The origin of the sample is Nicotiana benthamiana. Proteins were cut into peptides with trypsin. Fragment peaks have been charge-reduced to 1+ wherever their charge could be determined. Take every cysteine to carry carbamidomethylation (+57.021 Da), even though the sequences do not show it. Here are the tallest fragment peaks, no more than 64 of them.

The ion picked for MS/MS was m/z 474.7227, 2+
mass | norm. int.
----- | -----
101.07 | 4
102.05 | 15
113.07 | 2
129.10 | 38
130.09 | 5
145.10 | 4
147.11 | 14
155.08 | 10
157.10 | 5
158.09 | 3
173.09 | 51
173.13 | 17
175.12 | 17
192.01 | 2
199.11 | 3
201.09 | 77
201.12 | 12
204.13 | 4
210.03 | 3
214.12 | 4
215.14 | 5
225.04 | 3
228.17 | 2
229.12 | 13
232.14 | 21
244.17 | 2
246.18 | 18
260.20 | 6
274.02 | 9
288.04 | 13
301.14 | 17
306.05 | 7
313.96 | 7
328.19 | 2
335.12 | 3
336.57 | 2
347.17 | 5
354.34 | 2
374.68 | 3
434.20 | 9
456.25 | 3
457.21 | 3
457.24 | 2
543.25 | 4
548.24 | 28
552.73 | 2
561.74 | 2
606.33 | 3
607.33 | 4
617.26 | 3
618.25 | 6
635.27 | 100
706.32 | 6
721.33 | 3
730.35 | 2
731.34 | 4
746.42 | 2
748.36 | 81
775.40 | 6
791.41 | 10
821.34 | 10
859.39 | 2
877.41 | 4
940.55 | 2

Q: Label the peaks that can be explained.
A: y1+ +R 175.12, y2+ +G 232.14, y3+ +D 347.17, y4+ +S 434.20, y5+ +N 548.24, y6+ +S 635.27, y7+ +L 748.36, y7++ 374.68, b2+ +AE 201.09, y1-NH3+ 158.09, y6-H2O+ 617.26, y6-NH3+ 618.25, y7-H2O+ 730.35, y7-NH3+ 731.34, y8-H2O+ 859.39, a2+ 173.09, int LS-CO 173.13, int LS 201.12, immonium E 102.05

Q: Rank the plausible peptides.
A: AELSNSDGR - almost certain, 99%